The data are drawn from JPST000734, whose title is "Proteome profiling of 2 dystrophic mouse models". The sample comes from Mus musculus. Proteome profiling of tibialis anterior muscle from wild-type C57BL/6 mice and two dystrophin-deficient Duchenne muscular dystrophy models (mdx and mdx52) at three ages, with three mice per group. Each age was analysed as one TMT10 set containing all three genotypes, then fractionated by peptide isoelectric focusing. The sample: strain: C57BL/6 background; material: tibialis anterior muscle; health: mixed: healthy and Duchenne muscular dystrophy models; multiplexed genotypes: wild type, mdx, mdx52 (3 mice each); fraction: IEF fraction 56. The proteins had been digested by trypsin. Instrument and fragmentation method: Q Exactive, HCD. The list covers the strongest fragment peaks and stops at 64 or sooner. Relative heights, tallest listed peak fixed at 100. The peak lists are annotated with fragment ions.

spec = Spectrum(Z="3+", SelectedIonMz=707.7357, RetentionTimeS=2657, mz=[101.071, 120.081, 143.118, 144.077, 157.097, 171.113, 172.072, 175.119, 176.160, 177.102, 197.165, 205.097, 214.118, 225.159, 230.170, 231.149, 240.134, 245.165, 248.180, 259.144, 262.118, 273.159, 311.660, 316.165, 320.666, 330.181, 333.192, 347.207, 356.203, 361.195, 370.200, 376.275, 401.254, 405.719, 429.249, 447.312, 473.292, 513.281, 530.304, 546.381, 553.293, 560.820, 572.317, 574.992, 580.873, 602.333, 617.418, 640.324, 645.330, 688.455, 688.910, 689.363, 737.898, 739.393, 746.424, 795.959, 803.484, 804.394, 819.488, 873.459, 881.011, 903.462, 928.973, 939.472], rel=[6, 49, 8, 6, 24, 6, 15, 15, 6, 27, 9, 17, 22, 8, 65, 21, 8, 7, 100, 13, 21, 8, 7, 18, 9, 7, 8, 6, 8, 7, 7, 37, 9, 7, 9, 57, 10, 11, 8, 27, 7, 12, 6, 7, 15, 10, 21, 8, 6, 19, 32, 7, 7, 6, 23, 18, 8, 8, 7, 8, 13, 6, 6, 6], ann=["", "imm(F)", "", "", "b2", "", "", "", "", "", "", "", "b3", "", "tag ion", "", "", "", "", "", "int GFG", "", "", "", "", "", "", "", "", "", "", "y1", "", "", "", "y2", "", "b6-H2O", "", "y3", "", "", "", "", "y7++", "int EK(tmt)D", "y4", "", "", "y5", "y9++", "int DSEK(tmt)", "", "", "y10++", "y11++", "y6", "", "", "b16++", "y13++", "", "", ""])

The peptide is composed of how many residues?
17 residues long.

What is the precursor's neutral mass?
M = (m/z − 1.00728) × 3 = 2120.185 Da.

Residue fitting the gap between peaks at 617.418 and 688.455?
The spacing of 71.037 matches alanine (A), whose residue mass is 71.037.

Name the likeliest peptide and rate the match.
1) GVGFGLVDSEK(tmt)DAAVAK(tmt)	almost certain

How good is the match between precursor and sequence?
Calculation gives m/z 707.7367, hence an error of -1.4 ppm.

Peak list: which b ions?
b2, b3 and b16.

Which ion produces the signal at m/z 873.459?
At m/z 873.459: b16++, corresponding to the first 16 residues (GVGFGLVDSEKDAAVA), charge 2+.

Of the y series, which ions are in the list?
y1, y2, y3, y4, y5, y6, y7, y9, y10, y11 and y13.